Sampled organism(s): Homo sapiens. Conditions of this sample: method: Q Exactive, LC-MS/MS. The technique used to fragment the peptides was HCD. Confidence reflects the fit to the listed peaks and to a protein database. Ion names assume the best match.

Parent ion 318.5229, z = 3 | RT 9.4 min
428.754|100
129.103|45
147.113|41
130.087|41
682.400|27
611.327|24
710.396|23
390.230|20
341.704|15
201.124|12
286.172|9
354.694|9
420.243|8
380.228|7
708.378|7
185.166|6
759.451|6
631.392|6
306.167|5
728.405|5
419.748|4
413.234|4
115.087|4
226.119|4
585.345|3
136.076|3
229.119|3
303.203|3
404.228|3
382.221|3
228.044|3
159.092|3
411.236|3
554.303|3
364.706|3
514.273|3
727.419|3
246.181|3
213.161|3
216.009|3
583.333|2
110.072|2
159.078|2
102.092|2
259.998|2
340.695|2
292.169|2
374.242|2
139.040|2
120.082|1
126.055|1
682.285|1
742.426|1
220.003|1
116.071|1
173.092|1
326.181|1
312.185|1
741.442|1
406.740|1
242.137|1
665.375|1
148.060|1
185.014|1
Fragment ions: 147.113: y1; 246.181: y2; 303.203: y3; 374.242: y4; 631.392: y6; 759.451: y7; 380.228: y7++; 428.754: y8++; 326.181: b6++; 708.378: b7; 354.694: b7++; 404.228: b8++; 129.103: y1-H2O; 130.087: y1-NH3; 286.172: y3-NH3; 741.442: y7-H2O; 742.426: y7-NH3; 419.748: y8-H2O++; 420.243: y8-NH3++; 173.092: internal TA; 226.119: internal PQ; 382.221: internal PQR; 554.303: internal PQRTA; 611.327: internal PQRTAG
Putative peptide: PPQRTAGVK
Certainty: 0.99
Runners-up: -
Modified residues: none
Error: +1.5 ppm
From protein: Electron transfer flavoprotein subunit beta (ETFB, P38117)
Protein's organism: Homo sapiens
Neutral mass: 952.547 Da